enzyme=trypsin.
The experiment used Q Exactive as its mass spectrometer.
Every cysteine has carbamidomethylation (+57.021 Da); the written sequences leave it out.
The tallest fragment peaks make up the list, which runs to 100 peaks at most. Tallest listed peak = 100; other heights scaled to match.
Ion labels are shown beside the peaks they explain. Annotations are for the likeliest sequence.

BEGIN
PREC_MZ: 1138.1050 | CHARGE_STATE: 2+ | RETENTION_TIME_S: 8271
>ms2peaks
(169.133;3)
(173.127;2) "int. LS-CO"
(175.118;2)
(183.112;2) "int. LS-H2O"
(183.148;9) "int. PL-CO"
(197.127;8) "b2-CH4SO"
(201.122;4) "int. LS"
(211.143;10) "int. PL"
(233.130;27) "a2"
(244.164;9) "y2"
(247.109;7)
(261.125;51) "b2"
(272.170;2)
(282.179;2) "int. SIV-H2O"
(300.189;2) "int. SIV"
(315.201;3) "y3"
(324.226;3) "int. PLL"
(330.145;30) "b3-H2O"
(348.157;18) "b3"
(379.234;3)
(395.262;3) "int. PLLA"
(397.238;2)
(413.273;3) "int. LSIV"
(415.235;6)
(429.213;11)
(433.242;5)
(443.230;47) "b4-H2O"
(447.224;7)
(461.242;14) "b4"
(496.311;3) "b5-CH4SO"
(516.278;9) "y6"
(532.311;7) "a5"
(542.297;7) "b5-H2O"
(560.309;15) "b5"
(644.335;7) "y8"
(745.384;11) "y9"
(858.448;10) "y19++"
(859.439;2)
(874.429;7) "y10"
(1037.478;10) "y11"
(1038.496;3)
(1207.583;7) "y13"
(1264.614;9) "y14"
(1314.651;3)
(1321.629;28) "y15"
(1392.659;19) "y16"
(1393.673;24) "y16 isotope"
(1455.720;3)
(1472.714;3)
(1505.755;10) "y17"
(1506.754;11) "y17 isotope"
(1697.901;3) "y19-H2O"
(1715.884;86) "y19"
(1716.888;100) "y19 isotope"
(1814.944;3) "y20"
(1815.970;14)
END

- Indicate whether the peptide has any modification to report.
  Yes, list oxidation on M1.

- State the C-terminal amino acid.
  Lysine, K.

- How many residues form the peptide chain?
  Length: 24 residues.

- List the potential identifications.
  - M(ox)LSIVPLLAGGGLYETGAGGSAPK | 99%

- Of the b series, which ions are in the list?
  b2, b3, b4 and b5.

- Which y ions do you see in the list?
  y2, y3, y6, y8, y9, y10, y11, y13, y14, y15, y16, y17, y19 and y20.

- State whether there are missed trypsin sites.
  Missed sites: 0.

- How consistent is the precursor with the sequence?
  The theoretical m/z is 1138.1038, which gives an error of +1.1 ppm.